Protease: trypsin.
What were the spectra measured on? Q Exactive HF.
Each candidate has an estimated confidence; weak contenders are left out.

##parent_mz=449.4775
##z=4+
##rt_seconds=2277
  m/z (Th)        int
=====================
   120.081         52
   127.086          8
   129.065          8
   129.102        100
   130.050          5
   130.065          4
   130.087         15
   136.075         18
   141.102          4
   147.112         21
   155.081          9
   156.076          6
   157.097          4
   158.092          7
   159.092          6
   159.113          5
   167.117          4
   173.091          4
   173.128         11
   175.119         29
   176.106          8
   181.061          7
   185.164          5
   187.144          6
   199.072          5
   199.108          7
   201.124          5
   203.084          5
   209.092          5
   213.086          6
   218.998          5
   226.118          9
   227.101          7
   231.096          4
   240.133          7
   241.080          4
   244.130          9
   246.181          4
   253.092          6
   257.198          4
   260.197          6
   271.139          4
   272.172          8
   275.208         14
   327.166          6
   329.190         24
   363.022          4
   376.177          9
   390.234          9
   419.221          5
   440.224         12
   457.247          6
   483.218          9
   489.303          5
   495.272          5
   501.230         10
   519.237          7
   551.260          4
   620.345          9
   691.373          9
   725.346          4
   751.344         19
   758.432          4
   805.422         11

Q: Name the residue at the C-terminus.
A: That is lysine (K).

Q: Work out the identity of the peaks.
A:
ion	m/z
y1-H2O	129.102
y1-NH3	130.087
y1	147.112
b2-NH3	199.108
y2-H2O	257.198
y2	275.208
y3	390.234
y4	489.303
b5-H2O	501.230
b5	519.237
y5	620.345
y6	691.373
y7	805.422

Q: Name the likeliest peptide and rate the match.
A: KSDSTVESGVNAMVDKK
ID confidence: secure

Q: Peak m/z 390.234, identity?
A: The peak at m/z 390.234 belongs to y3, i.e. the last 3 residues (DKK), charge 1+.

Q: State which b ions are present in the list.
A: b5.

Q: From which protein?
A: Uncharacterized protein (IFM46972_02610, A0A8H3N924, Aspergillus udagawae), residues 70 to 86; it is shared, with other genes numbering 4.

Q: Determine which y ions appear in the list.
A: y1, y2, y3, y4, y5, y6 and y7.